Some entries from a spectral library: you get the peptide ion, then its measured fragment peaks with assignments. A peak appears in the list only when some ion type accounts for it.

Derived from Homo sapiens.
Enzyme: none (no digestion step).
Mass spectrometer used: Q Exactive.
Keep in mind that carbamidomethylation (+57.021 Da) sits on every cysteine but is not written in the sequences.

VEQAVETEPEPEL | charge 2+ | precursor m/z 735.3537
358.197	999 y3
227.102	606 internal EP
584.292	226 y5
428.214	217 b4
199.107	182 internal EP-CO
527.283	112 b5
243.133	105 y2-H2O
357.177	105 b3
229.118	80 b2
340.187	75 y3-H2O
886.411	73 b8
868.400	69 b8-H2O
453.197	61 internal EPEP
739.358	60 b7-H2O
261.144	56 y2
656.324	56 b6
410.204	54 b4-H2O
311.134	48 internal EQA-H2O
757.372	48 b7
299.172	38 internal QAV
499.287	38 a5
132.102	36 y1
411.183	31 b4-NH3
258.108	30 internal EQ
566.284	28 y5-H2O
201.124	27 a2
329.145	27 internal EQA
102.055	25 Imm-E
713.338	24 y6
240.098	23 internal EQ-H2O
171.112	22 internal AV
300.154	21 internal AVE
Estimated confidence: 99%